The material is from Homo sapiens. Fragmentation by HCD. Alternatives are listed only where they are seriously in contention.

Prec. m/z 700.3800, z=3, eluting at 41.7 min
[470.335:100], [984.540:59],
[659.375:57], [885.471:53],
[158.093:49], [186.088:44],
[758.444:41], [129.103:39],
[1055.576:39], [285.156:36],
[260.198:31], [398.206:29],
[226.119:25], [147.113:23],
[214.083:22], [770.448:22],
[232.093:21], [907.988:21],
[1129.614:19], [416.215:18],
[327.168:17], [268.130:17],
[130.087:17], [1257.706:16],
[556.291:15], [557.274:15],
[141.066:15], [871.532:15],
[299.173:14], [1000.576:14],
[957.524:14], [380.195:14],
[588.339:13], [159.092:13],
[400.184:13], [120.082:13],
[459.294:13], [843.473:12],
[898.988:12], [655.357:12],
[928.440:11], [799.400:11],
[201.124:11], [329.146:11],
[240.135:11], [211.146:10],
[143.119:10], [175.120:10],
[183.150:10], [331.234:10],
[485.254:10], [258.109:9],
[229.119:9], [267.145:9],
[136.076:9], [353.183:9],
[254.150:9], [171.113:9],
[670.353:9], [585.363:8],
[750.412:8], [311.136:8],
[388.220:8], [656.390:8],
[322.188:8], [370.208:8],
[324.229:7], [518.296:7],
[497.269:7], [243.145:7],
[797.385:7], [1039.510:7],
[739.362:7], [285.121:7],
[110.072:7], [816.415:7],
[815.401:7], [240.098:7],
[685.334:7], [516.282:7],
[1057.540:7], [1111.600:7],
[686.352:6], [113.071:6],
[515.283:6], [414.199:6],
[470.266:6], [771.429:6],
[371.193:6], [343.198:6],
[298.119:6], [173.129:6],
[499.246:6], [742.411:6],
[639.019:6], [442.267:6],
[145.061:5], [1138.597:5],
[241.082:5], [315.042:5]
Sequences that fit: {"NAVEWNKKEELVAEQALK": "99%"}
Modifications: none
Formula: C93H151N25O30
Calculated mass: 2098.1059 Da
Precursor error: +5.9 ppm
Intensity explained: 44%
Bond coverage: 14 of 17
Protein: eIF5-mimic protein 1 (BZW2, Q9Y6E2)
Explained peaks:
y1-H2O	129.10
y1-NH3	130.09
y1	147.11
a2	158.09
immonium W	159.09
b2	186.09
y2	260.20
b3-H2O	267.15
b3-NH3	268.13
b3	285.16
int AEQ-H2O	311.14
int AEQ	329.15
y3	331.23
int AEQA	400.18
b4	414.20
y4-NH3	442.27
y4	459.29
int KKEE	515.28
y5	588.34
y6	659.38
y7	758.44
y14++	843.47
y8	871.53
y15-H2O++	898.99
y15++	907.99
y16++	957.52
y17-NH3++	984.54
y9	1000.58
y10-H2O	1111.60
y10	1129.61
y11	1257.71